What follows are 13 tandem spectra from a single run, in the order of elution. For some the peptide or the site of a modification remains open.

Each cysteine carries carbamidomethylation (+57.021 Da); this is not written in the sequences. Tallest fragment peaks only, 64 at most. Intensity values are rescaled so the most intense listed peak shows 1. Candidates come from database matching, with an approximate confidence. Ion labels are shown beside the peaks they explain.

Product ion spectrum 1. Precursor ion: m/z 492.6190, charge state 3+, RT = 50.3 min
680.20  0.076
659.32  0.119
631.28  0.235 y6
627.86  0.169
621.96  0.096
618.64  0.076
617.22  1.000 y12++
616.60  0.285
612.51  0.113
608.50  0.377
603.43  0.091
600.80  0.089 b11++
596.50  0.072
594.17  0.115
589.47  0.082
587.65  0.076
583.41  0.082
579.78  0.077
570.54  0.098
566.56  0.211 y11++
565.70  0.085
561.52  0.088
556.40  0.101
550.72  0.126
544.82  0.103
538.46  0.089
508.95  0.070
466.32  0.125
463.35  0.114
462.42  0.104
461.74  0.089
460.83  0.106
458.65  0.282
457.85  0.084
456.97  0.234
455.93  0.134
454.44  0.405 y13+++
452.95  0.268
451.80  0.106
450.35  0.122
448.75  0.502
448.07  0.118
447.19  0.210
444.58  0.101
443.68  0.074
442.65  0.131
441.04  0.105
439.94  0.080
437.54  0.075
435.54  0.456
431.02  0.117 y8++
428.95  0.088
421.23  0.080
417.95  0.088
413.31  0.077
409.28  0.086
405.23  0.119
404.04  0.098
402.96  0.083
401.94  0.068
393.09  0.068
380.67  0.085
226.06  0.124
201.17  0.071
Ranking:
* DKTGTLTKNKLSLG: 0.50
* something else: 0.50

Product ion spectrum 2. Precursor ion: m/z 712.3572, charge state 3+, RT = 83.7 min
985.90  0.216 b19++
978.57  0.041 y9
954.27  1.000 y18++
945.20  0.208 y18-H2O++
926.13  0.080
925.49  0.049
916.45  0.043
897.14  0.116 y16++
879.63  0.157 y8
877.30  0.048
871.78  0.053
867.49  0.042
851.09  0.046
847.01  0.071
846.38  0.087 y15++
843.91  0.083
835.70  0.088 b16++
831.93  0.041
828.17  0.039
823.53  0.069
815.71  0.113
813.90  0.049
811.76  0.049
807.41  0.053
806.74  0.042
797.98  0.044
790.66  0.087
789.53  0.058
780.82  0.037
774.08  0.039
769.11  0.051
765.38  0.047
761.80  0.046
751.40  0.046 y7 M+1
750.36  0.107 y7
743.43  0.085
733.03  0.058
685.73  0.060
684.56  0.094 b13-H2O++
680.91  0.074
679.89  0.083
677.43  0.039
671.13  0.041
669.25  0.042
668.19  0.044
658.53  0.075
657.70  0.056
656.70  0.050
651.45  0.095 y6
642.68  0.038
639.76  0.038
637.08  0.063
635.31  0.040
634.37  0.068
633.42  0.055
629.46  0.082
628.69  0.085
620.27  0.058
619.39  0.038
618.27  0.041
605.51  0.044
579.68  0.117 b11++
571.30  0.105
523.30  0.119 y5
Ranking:
* DLGGTNLRVCAVEVQGN(deam)GKF: 0.90

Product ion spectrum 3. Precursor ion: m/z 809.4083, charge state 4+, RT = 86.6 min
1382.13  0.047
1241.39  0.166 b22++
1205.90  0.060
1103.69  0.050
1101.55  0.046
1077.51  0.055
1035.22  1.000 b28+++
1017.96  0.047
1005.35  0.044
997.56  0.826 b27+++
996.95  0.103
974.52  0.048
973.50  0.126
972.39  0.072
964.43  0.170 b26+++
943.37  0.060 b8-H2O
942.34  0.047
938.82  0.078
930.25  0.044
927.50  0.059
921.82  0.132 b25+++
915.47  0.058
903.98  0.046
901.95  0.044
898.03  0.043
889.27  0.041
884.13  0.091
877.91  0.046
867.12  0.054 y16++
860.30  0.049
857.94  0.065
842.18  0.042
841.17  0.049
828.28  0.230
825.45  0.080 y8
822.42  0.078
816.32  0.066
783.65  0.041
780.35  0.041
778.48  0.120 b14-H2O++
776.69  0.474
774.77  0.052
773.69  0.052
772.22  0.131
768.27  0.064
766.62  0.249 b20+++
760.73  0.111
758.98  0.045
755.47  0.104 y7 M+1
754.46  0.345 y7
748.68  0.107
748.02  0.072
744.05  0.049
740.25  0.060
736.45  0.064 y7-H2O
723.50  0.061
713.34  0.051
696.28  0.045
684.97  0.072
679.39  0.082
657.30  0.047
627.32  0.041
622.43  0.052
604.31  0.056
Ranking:
* EEKFNPSEKVISNASCTTNCLAPLAKVIN: 0.90

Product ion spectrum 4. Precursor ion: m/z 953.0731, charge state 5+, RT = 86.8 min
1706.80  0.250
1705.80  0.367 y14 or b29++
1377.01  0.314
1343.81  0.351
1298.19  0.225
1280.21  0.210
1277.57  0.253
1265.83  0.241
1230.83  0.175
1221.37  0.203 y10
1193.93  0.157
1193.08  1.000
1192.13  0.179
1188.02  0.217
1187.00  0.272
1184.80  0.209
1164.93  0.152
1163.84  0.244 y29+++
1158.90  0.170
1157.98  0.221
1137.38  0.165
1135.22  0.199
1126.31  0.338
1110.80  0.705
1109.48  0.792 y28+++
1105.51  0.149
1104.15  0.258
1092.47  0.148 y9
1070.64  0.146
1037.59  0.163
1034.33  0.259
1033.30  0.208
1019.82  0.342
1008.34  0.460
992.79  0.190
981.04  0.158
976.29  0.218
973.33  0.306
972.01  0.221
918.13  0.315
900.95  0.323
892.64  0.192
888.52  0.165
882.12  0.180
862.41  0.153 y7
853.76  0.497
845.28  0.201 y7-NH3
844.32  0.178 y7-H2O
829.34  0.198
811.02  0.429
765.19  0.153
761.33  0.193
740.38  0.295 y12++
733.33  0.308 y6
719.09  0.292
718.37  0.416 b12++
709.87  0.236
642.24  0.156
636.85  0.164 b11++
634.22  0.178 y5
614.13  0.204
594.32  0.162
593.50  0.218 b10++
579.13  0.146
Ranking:
* DTVKKHSEFISYPIQLVVTREVEKEVPEEEETEEVKNEED picked at isotope +1: 0.90

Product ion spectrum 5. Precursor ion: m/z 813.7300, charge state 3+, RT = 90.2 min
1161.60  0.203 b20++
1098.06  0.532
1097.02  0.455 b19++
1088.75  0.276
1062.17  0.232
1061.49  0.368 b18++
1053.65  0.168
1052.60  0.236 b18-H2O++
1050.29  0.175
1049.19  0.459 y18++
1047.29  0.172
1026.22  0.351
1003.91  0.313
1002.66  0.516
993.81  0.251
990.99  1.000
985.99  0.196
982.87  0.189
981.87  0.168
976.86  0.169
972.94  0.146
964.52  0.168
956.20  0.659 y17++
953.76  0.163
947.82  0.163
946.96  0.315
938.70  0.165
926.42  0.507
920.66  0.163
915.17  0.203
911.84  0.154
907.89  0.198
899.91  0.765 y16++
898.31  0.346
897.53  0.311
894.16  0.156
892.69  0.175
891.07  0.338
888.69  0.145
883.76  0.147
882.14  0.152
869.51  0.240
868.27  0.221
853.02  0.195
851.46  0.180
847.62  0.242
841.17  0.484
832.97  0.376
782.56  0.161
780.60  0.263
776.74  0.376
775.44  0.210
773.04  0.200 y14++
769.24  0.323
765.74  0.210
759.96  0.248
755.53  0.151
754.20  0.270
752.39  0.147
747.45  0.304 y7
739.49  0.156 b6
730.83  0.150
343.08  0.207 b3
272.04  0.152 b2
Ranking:
* (ac)-DNAWLPRGELMETHAKMVAEV: 0.85
* something else: 0.15

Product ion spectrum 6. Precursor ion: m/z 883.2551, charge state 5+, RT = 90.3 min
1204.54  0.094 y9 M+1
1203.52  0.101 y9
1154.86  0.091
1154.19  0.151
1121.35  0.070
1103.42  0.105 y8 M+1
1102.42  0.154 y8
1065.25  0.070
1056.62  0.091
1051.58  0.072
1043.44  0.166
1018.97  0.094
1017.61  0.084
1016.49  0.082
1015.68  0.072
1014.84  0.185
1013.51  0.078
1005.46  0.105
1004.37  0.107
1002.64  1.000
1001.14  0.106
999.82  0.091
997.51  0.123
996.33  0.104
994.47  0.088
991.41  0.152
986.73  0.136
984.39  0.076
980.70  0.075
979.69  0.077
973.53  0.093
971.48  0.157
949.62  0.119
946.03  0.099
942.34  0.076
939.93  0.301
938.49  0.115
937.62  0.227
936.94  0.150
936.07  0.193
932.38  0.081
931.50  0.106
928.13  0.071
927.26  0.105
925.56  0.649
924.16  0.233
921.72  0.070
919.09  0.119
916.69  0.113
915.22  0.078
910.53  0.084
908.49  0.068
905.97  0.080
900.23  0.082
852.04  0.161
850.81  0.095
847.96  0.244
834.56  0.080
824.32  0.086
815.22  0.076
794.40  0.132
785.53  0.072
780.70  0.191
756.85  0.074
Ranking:
* DKINFSVFPGHQGGPHNHTITALAVALGQAKTPEFYQYQK picked at isotope +2: 0.85
* something else: 0.15

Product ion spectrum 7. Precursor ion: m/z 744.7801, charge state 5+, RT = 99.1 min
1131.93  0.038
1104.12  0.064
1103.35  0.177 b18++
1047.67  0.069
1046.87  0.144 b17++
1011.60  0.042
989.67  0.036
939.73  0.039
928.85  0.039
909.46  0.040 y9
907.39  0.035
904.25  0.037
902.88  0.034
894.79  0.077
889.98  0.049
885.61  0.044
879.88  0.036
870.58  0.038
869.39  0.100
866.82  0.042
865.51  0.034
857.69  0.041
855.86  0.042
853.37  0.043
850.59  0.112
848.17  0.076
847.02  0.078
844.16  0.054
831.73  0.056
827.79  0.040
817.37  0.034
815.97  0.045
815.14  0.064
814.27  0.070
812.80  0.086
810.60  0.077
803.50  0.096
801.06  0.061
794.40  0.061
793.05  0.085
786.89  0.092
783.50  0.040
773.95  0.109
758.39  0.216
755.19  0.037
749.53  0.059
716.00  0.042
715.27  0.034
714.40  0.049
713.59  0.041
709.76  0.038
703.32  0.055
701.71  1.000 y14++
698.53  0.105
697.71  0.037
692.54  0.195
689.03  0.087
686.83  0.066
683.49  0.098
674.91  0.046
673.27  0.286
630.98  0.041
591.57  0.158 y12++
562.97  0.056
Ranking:
* DWPREKLVDYFKNDTLAIIGYGSQGHGQGLNAR picked at isotope +1: 0.50
* DWPREKLVDYFKNDTLAIIGYGSQ(deam)GHGQGLNAR: 0.10
* DWPREKLVDYFKNDTLAIIGYGSQGHGQGLN(deam)AR: 0.05
* DWPREKLVDYFKNDTLAIIGYGSQGHGQ(deam)GLNAR: 0.05
* something else: 0.30

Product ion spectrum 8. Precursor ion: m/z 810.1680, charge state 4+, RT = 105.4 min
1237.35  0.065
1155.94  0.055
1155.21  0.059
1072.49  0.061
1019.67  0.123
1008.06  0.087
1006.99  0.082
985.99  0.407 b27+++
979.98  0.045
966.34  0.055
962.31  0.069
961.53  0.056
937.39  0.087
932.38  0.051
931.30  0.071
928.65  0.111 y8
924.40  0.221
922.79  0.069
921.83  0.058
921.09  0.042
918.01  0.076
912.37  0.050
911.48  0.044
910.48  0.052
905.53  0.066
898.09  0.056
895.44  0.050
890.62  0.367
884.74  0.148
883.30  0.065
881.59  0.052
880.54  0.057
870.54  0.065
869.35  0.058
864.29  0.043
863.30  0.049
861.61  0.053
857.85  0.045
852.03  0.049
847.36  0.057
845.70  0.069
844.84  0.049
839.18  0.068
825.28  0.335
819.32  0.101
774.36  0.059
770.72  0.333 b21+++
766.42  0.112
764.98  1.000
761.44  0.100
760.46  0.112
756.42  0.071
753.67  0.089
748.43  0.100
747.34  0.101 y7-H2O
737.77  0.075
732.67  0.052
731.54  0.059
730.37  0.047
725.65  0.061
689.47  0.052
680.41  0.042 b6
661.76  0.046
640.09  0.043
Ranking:
* DHAKVEELDKLVAKLSGFDNVYPVTGQTY picked at isotope +1: 0.90

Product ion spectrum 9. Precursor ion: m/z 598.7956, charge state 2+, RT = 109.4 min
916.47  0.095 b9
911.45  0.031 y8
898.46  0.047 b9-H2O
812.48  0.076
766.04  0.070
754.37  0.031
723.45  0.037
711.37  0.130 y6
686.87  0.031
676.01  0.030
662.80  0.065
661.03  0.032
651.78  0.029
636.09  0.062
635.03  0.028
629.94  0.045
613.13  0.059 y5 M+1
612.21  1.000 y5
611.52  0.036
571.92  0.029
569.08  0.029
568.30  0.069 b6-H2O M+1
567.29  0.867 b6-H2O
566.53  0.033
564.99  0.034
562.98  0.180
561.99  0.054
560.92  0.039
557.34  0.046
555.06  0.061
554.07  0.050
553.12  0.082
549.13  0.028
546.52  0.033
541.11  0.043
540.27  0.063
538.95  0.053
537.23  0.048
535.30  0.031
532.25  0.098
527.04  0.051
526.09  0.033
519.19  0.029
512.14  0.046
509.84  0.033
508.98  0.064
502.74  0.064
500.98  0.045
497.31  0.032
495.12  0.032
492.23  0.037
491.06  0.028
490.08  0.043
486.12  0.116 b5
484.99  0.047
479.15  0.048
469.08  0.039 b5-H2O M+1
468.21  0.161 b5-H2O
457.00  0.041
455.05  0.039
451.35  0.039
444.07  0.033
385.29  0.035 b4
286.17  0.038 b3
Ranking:
* DAVVTVPAYFN(deam): 0.99

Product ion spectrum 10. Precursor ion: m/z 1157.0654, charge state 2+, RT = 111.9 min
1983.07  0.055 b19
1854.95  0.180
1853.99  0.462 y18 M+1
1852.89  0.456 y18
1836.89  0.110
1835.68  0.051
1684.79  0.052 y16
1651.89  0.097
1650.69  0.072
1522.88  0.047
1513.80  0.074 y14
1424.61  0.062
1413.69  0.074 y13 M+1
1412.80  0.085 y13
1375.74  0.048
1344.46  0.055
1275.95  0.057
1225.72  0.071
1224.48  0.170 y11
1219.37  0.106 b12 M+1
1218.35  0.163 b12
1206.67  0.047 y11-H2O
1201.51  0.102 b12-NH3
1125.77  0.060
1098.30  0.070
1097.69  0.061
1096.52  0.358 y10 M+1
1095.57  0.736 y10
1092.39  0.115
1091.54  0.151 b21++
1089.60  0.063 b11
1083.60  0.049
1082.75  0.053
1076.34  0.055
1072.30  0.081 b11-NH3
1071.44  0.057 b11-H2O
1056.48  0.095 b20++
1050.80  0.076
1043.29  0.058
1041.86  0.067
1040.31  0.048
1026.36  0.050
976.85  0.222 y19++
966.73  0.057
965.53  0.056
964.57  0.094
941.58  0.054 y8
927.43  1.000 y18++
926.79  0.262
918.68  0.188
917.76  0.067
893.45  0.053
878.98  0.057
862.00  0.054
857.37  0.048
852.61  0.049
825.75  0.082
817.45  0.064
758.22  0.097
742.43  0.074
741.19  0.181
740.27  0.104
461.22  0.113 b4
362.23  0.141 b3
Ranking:
* DVFVPAGNTGMEPGKTSFFQAL: 0.99

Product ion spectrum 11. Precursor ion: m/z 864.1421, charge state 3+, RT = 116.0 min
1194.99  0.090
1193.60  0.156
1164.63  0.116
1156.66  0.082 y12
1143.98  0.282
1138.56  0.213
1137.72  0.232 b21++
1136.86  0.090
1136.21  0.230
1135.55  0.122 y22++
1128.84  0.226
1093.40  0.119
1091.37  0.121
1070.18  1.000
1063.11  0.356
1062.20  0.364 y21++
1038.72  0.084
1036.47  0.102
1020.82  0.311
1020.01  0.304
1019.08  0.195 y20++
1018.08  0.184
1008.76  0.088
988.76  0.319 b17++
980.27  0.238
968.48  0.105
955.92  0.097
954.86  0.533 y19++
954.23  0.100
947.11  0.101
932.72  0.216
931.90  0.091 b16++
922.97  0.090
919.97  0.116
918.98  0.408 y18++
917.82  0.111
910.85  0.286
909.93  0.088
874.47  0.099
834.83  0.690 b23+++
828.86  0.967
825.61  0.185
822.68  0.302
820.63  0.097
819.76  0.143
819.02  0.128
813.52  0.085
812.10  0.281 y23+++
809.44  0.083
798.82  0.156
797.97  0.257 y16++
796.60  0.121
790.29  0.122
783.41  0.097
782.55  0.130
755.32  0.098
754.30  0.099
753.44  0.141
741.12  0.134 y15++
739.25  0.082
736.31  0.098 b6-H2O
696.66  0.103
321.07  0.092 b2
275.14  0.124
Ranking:
* (ac)-DYFSKALENPARPFLAILGGAKVA: 0.40
* something else: 0.60

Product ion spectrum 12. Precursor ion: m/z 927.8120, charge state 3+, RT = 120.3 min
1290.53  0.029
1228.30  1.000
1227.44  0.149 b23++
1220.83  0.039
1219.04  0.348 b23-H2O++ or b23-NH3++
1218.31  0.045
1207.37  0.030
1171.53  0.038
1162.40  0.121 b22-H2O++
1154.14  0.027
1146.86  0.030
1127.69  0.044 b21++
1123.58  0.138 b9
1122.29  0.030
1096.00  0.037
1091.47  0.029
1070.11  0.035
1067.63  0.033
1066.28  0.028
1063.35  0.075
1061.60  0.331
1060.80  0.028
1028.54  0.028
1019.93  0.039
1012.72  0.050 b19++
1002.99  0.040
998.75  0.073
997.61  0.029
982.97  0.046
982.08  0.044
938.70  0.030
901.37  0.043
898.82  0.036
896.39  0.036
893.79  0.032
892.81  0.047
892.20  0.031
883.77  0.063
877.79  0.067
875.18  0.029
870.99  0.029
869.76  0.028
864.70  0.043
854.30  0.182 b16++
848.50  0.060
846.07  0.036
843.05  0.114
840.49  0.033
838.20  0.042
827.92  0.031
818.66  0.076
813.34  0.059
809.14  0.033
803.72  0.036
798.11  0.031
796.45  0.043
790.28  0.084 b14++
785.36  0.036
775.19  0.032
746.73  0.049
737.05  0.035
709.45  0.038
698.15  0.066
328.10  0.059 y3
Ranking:
* DQQVMVRHEAAEALGALGFTESLPVL: 0.90

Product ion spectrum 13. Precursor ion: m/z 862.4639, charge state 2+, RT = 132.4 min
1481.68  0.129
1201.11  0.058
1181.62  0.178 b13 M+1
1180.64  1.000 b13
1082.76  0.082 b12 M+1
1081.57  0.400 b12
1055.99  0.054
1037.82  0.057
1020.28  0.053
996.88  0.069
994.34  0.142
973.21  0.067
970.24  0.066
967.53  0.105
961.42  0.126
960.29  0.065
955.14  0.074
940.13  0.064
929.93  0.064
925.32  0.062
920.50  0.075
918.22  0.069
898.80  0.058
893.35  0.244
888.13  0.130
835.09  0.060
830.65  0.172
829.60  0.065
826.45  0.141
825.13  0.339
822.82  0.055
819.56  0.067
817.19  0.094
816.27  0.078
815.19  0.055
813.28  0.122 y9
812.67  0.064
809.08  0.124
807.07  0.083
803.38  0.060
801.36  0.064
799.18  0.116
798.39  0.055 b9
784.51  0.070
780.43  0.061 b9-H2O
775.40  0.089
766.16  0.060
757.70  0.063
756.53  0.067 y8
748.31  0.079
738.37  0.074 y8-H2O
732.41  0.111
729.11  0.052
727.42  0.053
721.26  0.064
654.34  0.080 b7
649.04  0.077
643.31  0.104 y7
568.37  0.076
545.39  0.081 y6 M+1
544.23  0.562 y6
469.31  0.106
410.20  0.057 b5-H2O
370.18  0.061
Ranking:
* (+26)-DGAASLIGSLGLVPSANVG: 0.40
* something else: 0.60

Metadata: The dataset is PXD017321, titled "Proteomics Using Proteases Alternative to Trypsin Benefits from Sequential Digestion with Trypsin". Taxon: Schizosaccharomyces pombe OY26. Cells lysed in RIPA with protease inhibitors, short in-gel run on 4-12% Bis-Tris gel, reduction/alkylation, in-gel digestion (AspN or GluC, 16 h), C18 StageTip desalting; nanoLC C18 110 min gradient, Orbitrap Elite, top-20 CID in ion trap. Sample conditions: strain: oy26; material: whole cell lysate; extract: in-gel digest with AspN. The proteins had been digested by Asp-N. Measured on LTQ Orbitrap Elite (CID). MS2 resolution: low (0.5 m/z tolerance).